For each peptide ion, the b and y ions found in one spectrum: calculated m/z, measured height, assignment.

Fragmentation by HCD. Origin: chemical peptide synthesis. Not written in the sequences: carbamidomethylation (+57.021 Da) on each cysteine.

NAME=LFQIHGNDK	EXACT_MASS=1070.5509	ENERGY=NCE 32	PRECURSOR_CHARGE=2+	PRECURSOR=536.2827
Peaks
(570.2631 100) [y5]
(479.7407 79) [y8++]
(811.4057 71) [y7]
(683.3471 70) [y6]
(433.2041 66) [y4]
(389.2183 50) [b3]
(261.1598 37) [b2]
(958.4741 27) [y8]
(406.2065 18) [y7++]
(147.1128 16) [y1]
(639.3613 9) [b5]
(376.1827 8) [y3]
(262.1397 7) [y2]
(925.4526 7) [b8]
(342.1772 4) [y6++]
(285.6352 4) [y5++]
(810.4257 2) [b7]
(696.3828 1) [b6]
$$$$

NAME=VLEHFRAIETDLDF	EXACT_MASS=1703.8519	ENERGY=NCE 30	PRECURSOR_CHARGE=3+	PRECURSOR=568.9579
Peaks
(656.3383 100) [b11++]
(166.0863 87) [y1]
(770.3937 54) [b13++]
(281.1132 18) [y2]
(548.3009 16) [b9++]
(213.1598 11) [b2]
(712.8802 9) [b12++]
(966.5519 6) [b8]
(598.8248 6) [b10++]
(1311.6692 6) [b11]
(479.2613 5) [b4]
(1095.5946 5) [b9]
(483.7796 3) [b8++]
$$$$

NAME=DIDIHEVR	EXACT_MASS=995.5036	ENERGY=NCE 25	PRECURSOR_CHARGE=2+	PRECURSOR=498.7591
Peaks
(768.3999 100) [y6]
(540.2889 98) [y4]
(384.7036 85) [y6++]
(344.1452 58) [b3]
(327.1901 39) [y5++]
(441.2456 36) [y7++]
(653.3729 27) [y5]
(229.1183 27) [b2]
(403.2299 24) [y3]
(270.6481 17) [y4++]
(274.1874 10) [y2]
(594.2882 10) [b5]
(175.1190 8) [y1]
(723.3308 7) [b6]
(457.2293 6) [b4]
(822.3992 4) [b7]
$$$$

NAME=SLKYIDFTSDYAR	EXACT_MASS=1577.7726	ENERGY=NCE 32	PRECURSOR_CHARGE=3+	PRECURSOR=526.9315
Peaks
(611.2784 100) [y5]
(409.2194 48) [y3]
(524.2463 37) [y4]
(712.3260 36) [y6]
(720.3926 32) [b6]
(492.2816 12) [b4]
(175.1190 11) [y1]
(867.4611 10) [b7]
(605.3657 9) [b5]
(246.1561 8) [y2]
(201.1234 8) [b2]
(859.3945 6) [y7]
(329.2183 5) [b3]
(360.7000 3) [b6++]
(306.1428 2) [y5++]
(689.8355 2) [y11++]
(974.4214 2) [y8]
(484.7580 2) [b8++]
(356.6667 2) [y6++]
(1087.5055 1) [y9]
(1250.5688 1) [y10]
(434.2342 1) [b7++]
(968.5088 1) [b8]
(205.1133 1) [y3++]
(1170.5677 1) [b10]
(262.6268 1) [y4++]
$$$$